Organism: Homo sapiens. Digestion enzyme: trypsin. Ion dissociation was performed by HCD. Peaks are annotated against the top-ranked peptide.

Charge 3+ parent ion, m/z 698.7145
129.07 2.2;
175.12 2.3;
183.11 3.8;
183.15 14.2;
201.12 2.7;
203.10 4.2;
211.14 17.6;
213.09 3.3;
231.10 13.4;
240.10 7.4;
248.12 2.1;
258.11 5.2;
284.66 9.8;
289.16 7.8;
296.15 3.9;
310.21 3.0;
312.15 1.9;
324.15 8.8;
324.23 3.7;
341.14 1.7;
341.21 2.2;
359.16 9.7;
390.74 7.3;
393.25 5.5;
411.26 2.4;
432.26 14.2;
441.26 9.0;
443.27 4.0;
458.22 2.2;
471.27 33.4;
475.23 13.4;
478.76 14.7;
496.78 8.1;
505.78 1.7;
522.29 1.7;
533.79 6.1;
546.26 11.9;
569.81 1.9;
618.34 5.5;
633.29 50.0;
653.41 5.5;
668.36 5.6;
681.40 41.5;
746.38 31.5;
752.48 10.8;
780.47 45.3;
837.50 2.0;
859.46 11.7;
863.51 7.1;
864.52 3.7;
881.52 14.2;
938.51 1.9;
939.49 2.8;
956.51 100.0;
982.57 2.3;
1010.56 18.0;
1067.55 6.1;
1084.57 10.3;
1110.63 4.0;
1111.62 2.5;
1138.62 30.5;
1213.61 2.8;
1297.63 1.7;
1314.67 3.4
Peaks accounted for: y1 = 175.12; y2 = 289.16; y4 = 475.23; y5 = 546.26; y6 = 633.29; y7 = 746.38; y8 = 859.46; y9 = 956.51; y9++ = 478.76; y10 = 1084.57; y11 = 1213.61; y12 = 1314.67; b4 = 471.27; b5++ = 284.66; b6 = 681.40; b6++ = 341.21; b7 = 780.47; b7++ = 390.74; b8 = 881.52; b8++ = 441.26; b9 = 1010.56; b9++ = 505.78; b10 = 1138.62; b10++ = 569.81; b11++ = 618.34; y9-H2O = 938.51; y9-NH3 = 939.49; y10-NH3 = 1067.55; y10-H2O++ = 533.79; y12-NH3 = 1297.63; b8-H2O = 863.51; b8-H2O++ = 432.26; b9-H2O++ = 496.78; a4 = 443.27; a6 = 653.41; a7 = 752.48; a9 = 982.57; a10 = 1110.63; internal AG = 129.07; internal SI-H2O = 183.11; internal IP-CO = 183.15; internal SI = 201.12; internal TE-CO = 203.10; internal IP = 211.14; internal TE-H2O = 213.09; internal TE = 231.10; internal EQ-H2O = 240.10; internal EQ = 258.11; internal PIV = 310.21; internal IPI = 324.23; internal TEQ-H2O = 341.14; internal TEQ = 359.16; internal SIPI = 411.26; internal VTEQ = 458.22; internal PIVTEQ = 668.36
Putative IDs:
1. RNSIPIVTEQPLISAGENR, near certain
PTMs: none
Monoisotopic mass: 2093.1229 Da
Precursor error: -0.6 ppm
Matched intensity: 95%
Bonds covered: 14 of 18
From protein: Grainyhead-like protein 1 homolog (GRHL1, Q9NZI5)
Residues: 93-111
Species: Homo sapiens
Order taken from the database: R1-I4, G16-E17